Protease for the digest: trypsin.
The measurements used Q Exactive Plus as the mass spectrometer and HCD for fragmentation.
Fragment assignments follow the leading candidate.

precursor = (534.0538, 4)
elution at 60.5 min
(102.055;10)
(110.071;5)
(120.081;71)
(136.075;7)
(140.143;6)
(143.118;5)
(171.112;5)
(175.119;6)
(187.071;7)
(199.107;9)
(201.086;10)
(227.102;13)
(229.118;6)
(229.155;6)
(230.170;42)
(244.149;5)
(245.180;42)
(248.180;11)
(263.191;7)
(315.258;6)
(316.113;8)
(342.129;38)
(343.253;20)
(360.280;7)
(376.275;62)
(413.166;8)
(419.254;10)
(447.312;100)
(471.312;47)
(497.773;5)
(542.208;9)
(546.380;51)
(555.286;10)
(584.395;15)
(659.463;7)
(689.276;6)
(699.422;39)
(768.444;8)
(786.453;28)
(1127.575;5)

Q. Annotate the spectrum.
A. y1 +K[+229.1629] = 376.275, y2 +A = 447.312, y3 +V = 546.380, y4 +I = 659.463, b1 +[+229.1629]-L = 343.253, b2 +Q = 471.312, b3 +L = 584.395, b4 +D = 699.422, b5 +S = 786.453, b8 +PED = 1127.575, b5-H2O = 768.444, a1 = 315.258, internal-VA-CO = 143.118, internal-VA = 171.112, internal-DA = 187.071, internal-PE-CO = 199.107, internal-AE = 201.086, internal-PE = 227.102, internal-LD = 229.118, internal-EDA = 316.113, internal-PED = 342.129, internal-PEDA = 413.166, internal-PEDAE = 542.208, internal-PEDAEF = 689.276, imm. E = 102.055, imm. F = 120.081, cleaved tag = 230.170

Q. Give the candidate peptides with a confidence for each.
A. [+229.1629]-LQLDSPEDAEFIVAK[+229.1629] 0.90